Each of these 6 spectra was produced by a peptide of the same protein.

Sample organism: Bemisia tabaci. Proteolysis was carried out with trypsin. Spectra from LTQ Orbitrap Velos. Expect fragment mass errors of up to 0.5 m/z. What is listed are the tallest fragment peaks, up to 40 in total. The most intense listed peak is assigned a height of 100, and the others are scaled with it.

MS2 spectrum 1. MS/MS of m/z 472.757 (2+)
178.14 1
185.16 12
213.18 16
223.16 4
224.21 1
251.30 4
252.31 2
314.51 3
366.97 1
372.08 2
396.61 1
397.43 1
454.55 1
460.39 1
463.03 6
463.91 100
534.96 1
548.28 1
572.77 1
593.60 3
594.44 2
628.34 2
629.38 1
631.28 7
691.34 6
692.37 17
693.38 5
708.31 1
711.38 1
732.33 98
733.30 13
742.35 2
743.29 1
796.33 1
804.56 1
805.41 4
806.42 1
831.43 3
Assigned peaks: 631.28 = y5, 732.33 = y6, 831.43 = y7, 213.18 = b2, 185.16 = a2, 463.91 = precursor-H2O 2+, 733.30 = y6 13C
Matches:
1. IVTYAYSK, probability 99%

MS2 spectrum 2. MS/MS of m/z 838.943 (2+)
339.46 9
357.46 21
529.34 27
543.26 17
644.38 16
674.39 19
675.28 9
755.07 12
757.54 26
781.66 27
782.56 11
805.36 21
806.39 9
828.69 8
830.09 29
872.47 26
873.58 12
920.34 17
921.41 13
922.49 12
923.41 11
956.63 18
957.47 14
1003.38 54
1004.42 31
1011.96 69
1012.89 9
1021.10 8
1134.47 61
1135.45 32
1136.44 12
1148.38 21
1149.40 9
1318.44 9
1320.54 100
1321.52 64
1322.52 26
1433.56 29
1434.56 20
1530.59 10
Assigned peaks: 529.34 = y5, 644.38 = y6, 757.54 = y7, 872.47 = y8, 1003.38 = y9, 1134.47 = y10, 1320.54 = y11, 1433.56 = y12, 781.66 = y13 2+, 543.26 = b4, 674.39 = b5, 805.36 = b6, 920.34 = b7, 1148.38 = b9, 1318.44 = b11, 1530.59 = b13, 830.09 = precursor-H2O 2+, 675.28 = b5 13C, 806.39 = b6 13C, 873.58 = y8 13C, 921.41 = b7 13C, 1004.42 = y9 13C, 1135.45 = y10 13C, 1149.40 = b9 13C, 1321.52 = y11 13C, 1434.56 = y12 13C
Matches:
1. DKIWMMDIDGLLVK, probability 99%

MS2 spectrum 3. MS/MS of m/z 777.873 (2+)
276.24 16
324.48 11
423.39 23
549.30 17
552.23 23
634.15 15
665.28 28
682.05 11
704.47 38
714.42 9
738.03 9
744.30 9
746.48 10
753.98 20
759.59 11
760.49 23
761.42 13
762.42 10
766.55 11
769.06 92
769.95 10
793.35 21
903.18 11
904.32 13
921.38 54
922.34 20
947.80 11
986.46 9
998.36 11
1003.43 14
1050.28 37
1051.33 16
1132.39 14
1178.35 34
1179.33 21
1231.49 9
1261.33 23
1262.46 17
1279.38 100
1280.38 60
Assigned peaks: 552.23 = y4, 665.28 = y5, 793.35 = y6, 921.38 = y7, 1050.28 = y8, 1178.35 = y9, 1279.38 = y10, 704.47 = y11 2+, 276.24 = b2, 634.15 = b5, 1003.43 = b8, 1132.39 = b9, 1231.49 = b10, 904.32 = y7-NH3, 744.30 = b6-H2O, 986.46 = b8-NH3, 769.06 = precursor-H2O 2+, 922.34 = y7 13C, 1051.33 = y8 13C, 1179.33 = y9 13C, 1280.38 = y10 13C
Matches:
1. FKTQEQQLEVC(+45.99)R, probability 99%

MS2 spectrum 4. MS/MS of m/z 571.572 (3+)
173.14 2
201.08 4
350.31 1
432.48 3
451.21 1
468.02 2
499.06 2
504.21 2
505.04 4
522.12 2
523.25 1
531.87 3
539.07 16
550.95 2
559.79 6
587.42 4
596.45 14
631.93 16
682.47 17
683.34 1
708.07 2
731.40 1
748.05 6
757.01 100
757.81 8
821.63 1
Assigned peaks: 432.48 = y7 2+, 531.87 = y9 2+, 596.45 = y10 2+, 631.93 = y11 2+, 682.47 = y12 2+, 757.01 = y13 2+, 201.08 = b2, 451.21 = b4, 522.12 = b5, 587.42 = y10-H2O 2+, 748.05 = y13-H2O 2+, 504.21 = b5-H2O, 523.25 = b5 13C
Matches:
1. AEC(+45.99)TAEQAYTHTEGR, probability 99%

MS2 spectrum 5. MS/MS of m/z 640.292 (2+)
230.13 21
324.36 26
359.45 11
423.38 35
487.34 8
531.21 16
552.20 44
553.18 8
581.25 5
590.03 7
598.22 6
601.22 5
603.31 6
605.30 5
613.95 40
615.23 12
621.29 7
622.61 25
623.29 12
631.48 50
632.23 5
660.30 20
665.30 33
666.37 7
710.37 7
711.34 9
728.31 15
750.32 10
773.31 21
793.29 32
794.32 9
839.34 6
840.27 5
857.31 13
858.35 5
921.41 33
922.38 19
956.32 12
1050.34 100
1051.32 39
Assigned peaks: 423.38 = y3, 552.20 = y4, 665.30 = y5, 793.29 = y6, 921.41 = y7, 1050.34 = y8, 590.03 = y9 2+, 230.13 = b2, 487.34 = b4, 615.23 = b5, 728.31 = b6, 857.31 = b7, 956.32 = b8, 598.22 = b5-NH3, 710.37 = b6-H2O, 711.34 = b6-NH3, 839.34 = b7-H2O, 324.36 = y5-H2O 2+ or y2, 631.48 = precursor-H2O 2+, 553.18 = y4 13C, 666.37 = y5 13C, 794.32 = y6 13C, 858.35 = b7 13C, 922.38 = y7 13C, 1051.32 = y8 13C
Matches:
1. TQEQQLEVC(+45.99)R, probability 99%

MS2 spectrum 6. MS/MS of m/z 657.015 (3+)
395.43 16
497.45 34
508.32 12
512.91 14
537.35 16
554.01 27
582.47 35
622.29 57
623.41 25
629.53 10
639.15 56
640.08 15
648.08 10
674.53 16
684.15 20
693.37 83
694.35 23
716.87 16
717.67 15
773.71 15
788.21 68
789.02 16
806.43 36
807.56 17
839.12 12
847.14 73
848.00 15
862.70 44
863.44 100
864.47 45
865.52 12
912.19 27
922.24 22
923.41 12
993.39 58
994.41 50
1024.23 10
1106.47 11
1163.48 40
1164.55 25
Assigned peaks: 508.32 = y4, 622.29 = y5, 693.37 = y6, 806.43 = y7, 863.44 = y8, 716.87 = y15 2+, 773.71 = y16 2+, 847.14 = y17 2+, 537.35 = b4, 993.39 = b10, 497.45 = b10 2+, 1106.47 = b11, 554.01 = b11 2+, 1163.48 = b12, 582.47 = b12 2+, 639.15 = b13 2+, 674.53 = b14 2+, 788.21 = b16 2+, 862.70 = b17 2+, 912.19 = b18 2+, 623.41 = y5 13C, 694.35 = y6 13C, 807.56 = y7 13C, 864.47 = y8 13C, 1164.55 = b12 13C
Matches:
1. YLFLGAGEAALGIANLC(+45.99)VK, probability 99%

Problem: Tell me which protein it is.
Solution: Malic enzyme (BEMITA_LOCUS8305, A0A9P0C904).

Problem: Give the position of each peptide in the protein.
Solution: FKTQEQQLEVCR (94-105), TQEQQLEVCR (96-105), YLFLGAGEAALGIANLCVK (343-361), DKIWMMDIDGLLVK (375-388), AECTAEQAYTHTEGR (461-475), IVTYAYSK (564-571).

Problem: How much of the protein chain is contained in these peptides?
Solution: 68 of 637 residues covered (11%).